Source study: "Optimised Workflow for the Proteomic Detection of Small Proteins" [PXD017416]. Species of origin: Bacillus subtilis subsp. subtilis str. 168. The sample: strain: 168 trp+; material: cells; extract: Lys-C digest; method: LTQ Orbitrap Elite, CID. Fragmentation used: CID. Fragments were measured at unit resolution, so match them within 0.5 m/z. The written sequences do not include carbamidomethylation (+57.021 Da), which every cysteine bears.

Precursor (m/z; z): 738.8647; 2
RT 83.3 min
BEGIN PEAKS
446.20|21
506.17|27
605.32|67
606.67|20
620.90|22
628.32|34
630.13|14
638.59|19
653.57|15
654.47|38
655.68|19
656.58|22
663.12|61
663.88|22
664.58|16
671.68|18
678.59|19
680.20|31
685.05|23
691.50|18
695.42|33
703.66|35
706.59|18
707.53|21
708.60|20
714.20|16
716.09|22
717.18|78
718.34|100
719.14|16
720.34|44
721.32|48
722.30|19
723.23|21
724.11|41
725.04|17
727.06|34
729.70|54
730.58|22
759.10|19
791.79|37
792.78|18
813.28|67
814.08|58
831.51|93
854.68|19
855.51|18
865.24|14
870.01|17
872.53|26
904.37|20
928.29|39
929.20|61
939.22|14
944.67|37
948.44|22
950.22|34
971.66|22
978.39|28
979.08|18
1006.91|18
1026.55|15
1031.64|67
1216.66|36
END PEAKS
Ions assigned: 446.20 b4, 506.17 y4, 605.32 y5, 628.32 b6-H2O, 718.34 y6, 729.70 prec-H2O^2, 831.51 y7, 872.53 b8, 944.67 y8, 971.66 b9, 1031.64 y9, 1216.66 y11
Proposed sequence: MENASILIVDDEK
ID confidence: 0.99
Calculated monoisotopic mass: 1475.7178 Da
Bonds covered: 7 of 12